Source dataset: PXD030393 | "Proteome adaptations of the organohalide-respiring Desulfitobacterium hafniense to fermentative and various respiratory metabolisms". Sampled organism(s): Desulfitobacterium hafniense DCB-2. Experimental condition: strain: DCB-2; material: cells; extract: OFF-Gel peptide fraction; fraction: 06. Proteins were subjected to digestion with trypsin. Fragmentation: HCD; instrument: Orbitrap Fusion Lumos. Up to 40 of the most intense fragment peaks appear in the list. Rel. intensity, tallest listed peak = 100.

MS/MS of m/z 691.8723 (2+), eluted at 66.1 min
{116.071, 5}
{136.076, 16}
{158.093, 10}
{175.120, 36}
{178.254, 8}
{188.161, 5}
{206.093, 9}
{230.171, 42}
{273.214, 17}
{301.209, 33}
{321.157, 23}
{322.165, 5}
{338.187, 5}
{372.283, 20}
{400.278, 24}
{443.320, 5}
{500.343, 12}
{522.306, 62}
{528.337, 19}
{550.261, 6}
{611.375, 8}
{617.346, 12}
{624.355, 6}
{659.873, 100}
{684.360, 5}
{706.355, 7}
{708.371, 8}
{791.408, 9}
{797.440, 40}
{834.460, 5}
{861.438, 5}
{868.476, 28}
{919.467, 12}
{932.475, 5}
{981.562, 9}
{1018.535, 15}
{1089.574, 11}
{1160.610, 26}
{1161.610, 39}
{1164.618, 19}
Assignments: 175.120: y1 +R | 338.187: y2 +Y | 522.306: y4 +AI | 708.371: y6 +AD | 301.209: b1 +[TMT6plex]-A | 400.278: b2 +V | 528.337: b3 +Q | 861.438: b6 +M[Oxidation]AD | 932.475: b7 +A | 158.093: y1-NH3 | 321.157: y2-NH3 | 791.408: y7-CH4SO | 919.467: y8-CH4SO | 1018.535: y9-CH4SO | 611.375: b4-CH4SO | 797.440: b6-CH4SO | 868.476: b7-CH4SO | 981.562: b8-CH4SO | 273.214: a1 | 372.283: a2 | 500.343: a3 | 659.873: precursor-CH4SO^2 | 136.076: immonium Y | 230.171: tag ion
Likeliest peptide: [TMT6plex]-AVQM[Oxidation]ADAIYR
Confidence in the match: 0.99
Molecular formula: C57[13C]4H100N15[15N]O18S | Explained intensity: 76% | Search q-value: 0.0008 | Source protein: Dihydropteroate synthase (Dhaf_0151, B8FZD6) | Protein positions: 388-397 | Species: Desulfitobacterium hafniense | Precursor neutral mass: 1381.730 Da